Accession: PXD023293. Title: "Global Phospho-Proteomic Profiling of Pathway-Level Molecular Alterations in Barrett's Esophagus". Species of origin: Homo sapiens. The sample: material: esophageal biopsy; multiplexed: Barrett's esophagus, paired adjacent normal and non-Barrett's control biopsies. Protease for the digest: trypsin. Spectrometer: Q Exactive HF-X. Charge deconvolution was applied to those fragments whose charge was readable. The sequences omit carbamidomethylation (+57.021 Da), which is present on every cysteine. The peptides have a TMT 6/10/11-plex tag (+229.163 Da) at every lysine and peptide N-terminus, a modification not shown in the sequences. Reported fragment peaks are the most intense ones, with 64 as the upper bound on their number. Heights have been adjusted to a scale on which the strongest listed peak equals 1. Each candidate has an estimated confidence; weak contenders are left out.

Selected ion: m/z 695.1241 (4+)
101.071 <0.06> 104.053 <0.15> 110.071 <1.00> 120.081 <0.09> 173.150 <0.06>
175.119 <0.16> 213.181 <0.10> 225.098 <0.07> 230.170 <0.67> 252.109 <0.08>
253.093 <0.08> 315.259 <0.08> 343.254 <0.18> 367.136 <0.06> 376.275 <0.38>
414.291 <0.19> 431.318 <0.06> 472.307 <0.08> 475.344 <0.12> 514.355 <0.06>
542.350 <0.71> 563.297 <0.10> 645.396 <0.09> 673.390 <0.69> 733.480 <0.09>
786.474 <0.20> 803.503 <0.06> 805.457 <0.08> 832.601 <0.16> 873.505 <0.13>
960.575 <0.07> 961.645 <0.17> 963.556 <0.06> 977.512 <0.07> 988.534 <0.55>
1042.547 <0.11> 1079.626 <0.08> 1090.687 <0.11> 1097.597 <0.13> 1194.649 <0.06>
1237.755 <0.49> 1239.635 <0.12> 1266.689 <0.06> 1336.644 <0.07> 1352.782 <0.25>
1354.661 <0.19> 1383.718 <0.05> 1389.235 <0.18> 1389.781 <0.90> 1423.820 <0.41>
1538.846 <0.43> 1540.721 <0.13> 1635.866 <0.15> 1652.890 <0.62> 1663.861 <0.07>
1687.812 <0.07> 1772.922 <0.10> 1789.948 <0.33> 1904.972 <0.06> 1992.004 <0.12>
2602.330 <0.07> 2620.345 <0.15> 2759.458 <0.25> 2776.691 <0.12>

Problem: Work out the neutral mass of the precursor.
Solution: From (m/z − 1.00728) × 4 we get 2776.467 Da.

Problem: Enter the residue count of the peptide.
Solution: The peptide is 18 residues long.

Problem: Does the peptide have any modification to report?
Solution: Nope.

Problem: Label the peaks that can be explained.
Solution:
  376.28 y1 +K
  475.34 y2 +V
  832.60 y3 +K
  961.65 y4 +E
  1090.69 y5 +E
  1237.76 y6 +F
  1352.78 y7 +D
  1423.82 y8 +A
  1538.85 y9 +D
  1652.89 y10 +N
  1789.95 y11 +H
  1904.97 y12 +D
  1992.00 y13 +S
  343.25 b1 +L
  414.29 b2 +A
  542.35 b3 +Q
  673.39 b4 +M
  786.47 b5 +I
  873.51 b6 +S
  988.53 b7 +D
  563.30 b8++ +H
  1239.64 b9 +N
  1354.66 b10 +D
  1540.72 b12 +AD
  1635.87 y10-NH3
  1772.92 y11-NH3
  1336.64 b10-H2O
  315.26 a1
  514.36 a3
  645.40 a4
  1389.24 parent++
  225.10 DH-CO internal
  252.11 HN internal
  253.09 DH internal
  367.14 DHN internal
  101.07 Imm-Q
  104.05 Imm-M
  110.07 Imm-H
  120.08 Imm-F
  230.17 intact tag

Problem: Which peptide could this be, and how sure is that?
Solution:
1. LAQMISDHNDADFEEKVK | 0.99

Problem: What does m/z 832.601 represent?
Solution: At m/z 832.601 the ion is y3, which denotes the last 3 residues (KVK), charge 1+.

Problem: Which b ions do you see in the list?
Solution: b1, b2, b3, b4, b5, b6, b7, b8, b9, b10 and b12.

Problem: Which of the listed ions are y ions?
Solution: y1, y2, y3, y4, y5, y6, y7, y8, y9, y10, y11, y12 and y13.